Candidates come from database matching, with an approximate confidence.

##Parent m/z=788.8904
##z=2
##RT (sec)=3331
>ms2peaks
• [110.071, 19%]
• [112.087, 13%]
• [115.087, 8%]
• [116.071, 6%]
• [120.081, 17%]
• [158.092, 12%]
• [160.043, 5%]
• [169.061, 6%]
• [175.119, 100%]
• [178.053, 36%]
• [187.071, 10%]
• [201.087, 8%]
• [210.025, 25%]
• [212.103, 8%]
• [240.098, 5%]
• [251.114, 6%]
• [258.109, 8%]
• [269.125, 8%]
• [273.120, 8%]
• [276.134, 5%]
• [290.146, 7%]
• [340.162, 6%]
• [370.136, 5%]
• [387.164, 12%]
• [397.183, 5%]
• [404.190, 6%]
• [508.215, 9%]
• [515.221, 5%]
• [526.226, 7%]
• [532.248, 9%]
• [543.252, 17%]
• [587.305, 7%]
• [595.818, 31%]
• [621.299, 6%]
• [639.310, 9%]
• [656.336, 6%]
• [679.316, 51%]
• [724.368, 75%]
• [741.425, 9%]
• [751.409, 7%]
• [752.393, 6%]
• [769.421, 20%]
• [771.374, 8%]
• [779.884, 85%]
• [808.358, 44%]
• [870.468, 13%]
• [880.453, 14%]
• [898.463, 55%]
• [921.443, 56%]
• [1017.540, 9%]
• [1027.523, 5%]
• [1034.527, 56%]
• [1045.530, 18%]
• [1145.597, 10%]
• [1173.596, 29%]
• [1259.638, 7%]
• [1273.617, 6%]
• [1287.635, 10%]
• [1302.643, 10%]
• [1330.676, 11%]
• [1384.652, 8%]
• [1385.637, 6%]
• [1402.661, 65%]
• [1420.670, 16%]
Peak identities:
| m/z | ion |
|---|---|
| 175.119 | y1 |
| 290.146 | y2 |
| 404.190 | y3 |
| 532.248 | y4 |
| 679.316 | y5 |
| 808.358 | y6 |
| 921.443 | y7 |
| 1034.527 | y8 |
| 595.818 | y9++ |
| 724.368 | y12++ |
| 187.071 | b2 |
| 258.109 | b3 |
| 543.252 | b5 |
| 656.336 | b6 |
| 769.421 | b7 |
| 898.463 | b8 |
| 1045.530 | b9 |
| 1173.596 | b10 |
| 587.305 | b10++ |
| 1287.635 | b11 |
| 1402.661 | b12 |
| 158.092 | y1-NH3 |
| 273.120 | y2-NH3 |
| 387.164 | y3-NH3 |
| 515.221 | y4-NH3 |
| 1302.643 | y10-NH3 |
| 169.061 | b2-H2O |
| 240.098 | b3-H2O |
| 526.226 | b5-NH3 |
| 639.310 | b6-NH3 |
| 751.409 | b7-H2O |
| 752.393 | b7-NH3 |
| 880.453 | b8-H2O |
| 1027.523 | b9-H2O |
| 1384.652 | b12-H2O |
| 1385.637 | b12-NH3 |
| 741.425 | a7 |
| 870.468 | a8 |
| 1017.540 | a9 |
| 1145.597 | a10 |
| 1259.638 | a11 |
| 779.884 | parent-H2O++ |
| 201.087 | internal AE |
| 276.134 | internal FQ |
| 112.087 | Imm-R-NH3 |
| 120.081 | Imm-F |
Potential peptides:
1. EGAERLLEFQNDR [near certain]
Mods: none
Molecular formula: C66H105N21O24
Theoretical neutral mass: 1575.7641 Da
Precursor error: +1.3 ppm
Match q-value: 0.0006
Observed mass: 1575.766 Da
Order not shown by the fragments: none

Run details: Organisms in this study: Acyrthosiphon pisum and Mus musculus. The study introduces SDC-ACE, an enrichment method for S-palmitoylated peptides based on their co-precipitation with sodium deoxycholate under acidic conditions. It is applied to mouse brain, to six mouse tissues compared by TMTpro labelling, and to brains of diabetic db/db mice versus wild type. Carbonate membrane enrichment, NEM blocking of free cysteines, Lys-C/trypsin digestion, TMTpro labelling, SDC acid precipitation, DTT de-palmitoylation and iodoacetamide alkylation, high-pH RP fractionation into 20 fractions; nanoLC C18, Orbitrap Exploris 480, HCD. Sample details: material: tissue membrane protein fraction (pooled TMT mix of six tissues); tmt channels: kidney, heart, brain, liver, brown adipose tissue, white adipose tissue (2 replicates each), tissue mixture; extract: SDC-ACE enriched de-palmitoylated peptides; method: TMTpro labelling, high pH RP fractionation, Orbitrap Exploris 480, HCD; fraction: high pH fraction 04. Cleaved with trypsin. Fragmentation method: HCD.